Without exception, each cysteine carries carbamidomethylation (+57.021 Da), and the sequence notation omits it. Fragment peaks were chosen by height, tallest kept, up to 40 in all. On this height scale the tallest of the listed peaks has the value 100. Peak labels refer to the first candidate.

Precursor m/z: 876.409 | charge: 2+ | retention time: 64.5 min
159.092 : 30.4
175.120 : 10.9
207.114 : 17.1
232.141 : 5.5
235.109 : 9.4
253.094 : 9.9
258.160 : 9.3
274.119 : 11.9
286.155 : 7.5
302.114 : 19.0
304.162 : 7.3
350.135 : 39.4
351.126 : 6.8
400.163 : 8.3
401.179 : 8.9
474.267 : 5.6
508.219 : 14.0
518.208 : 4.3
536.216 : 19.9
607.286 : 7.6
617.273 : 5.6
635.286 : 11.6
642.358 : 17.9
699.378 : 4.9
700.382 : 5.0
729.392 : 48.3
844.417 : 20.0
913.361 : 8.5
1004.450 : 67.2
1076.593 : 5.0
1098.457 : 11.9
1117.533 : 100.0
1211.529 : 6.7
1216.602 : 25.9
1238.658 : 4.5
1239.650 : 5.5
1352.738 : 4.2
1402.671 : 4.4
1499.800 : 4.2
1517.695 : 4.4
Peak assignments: 175.120 -> y(1), 304.162 -> y(2), 474.267 -> y(4), 642.358 -> y(6), 729.392 -> y(7), 844.417 -> y(8), 1004.450 -> y(9), 1117.533 -> y(10), 1216.602 -> y(11), 1402.671 -> y(12), 1517.695 -> y(13), 235.109 -> b(2), 350.135 -> b(3), 536.216 -> b(4), 635.286 -> b(5), 286.155 -> y(2)-H2O, 518.208 -> b(4)-H2O, 617.273 -> b(5)-H2O, 207.114 -> a(2), 508.219 -> a(4), 607.286 -> a(5), 274.119 -> internal DW-CO, 302.114 -> internal DW, 159.092 -> immonium W
Proposed peptides:
#1 SFDWVICDSPAGIER (near certain)
Elemental formula: C77H114N20O25S; Intensity explained: 82%; Bond coverage: 11 of 14; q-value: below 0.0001; Observed mass: 1750.803 Da

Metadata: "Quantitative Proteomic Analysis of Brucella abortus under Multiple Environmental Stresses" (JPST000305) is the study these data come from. The sample derives from Brucella abortus. Brucella abortus was exposed for 3 h to seven single stresses (serum, nutrient starvation, acid/heat/salt/osmotic, peroxide/nitric oxide, oxygen deficiency, iron limitation, polymyxin B) and a combined multi-stress, then compared with a control grown in tryptic soy broth. Label-free proteomics quantified the proteome changes, with two biological and two technical replicates per condition. Cells were washed, sonicated in lysis buffer, then proteins were reduced, alkylated and trypsin-digested in solution. Nano-LC C18, 195 min gradient, Q Exactive HF, data-dependent top-15 HCD, label-free quantification with Proteome Discoverer/SEQUEST. Conditions of this sample: strain: 104-M; material: cells. The protein sample was treated with trypsin for digestion.